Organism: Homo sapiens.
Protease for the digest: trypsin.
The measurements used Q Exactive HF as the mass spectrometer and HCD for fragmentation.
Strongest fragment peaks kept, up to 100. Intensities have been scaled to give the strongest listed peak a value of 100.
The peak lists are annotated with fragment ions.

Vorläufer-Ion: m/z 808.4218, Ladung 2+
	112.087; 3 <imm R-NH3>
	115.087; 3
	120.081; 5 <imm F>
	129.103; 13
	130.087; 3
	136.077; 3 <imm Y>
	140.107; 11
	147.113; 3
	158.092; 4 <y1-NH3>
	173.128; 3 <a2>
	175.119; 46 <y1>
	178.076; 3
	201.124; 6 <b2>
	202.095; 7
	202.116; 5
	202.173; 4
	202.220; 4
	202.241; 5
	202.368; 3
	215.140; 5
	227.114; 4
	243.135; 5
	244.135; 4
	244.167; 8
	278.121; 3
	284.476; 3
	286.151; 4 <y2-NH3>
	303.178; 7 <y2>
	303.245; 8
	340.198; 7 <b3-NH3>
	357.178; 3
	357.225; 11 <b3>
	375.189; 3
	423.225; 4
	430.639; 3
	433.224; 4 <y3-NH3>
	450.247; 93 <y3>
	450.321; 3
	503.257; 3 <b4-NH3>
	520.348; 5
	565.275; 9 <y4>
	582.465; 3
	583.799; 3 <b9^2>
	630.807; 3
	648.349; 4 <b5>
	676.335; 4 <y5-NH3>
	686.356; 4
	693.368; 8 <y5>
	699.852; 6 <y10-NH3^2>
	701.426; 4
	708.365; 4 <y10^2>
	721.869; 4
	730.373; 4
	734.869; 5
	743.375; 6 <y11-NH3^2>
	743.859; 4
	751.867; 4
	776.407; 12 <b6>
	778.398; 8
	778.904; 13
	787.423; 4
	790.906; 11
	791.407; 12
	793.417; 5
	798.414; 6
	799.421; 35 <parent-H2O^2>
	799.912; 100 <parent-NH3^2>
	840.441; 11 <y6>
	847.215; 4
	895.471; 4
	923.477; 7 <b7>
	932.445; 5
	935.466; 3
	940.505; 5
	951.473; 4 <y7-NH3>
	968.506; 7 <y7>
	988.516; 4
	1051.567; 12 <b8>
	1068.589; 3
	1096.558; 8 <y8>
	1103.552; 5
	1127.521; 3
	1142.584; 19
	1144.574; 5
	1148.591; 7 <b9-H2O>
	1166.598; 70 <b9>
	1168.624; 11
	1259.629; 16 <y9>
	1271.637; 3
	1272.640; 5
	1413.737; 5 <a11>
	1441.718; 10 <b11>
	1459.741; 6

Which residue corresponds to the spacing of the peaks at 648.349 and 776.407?
A gap of 128.058 fits glutamine (Q), residue mass 128.059.

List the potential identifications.
LSRYQQFKDFQR
P(correct): 99%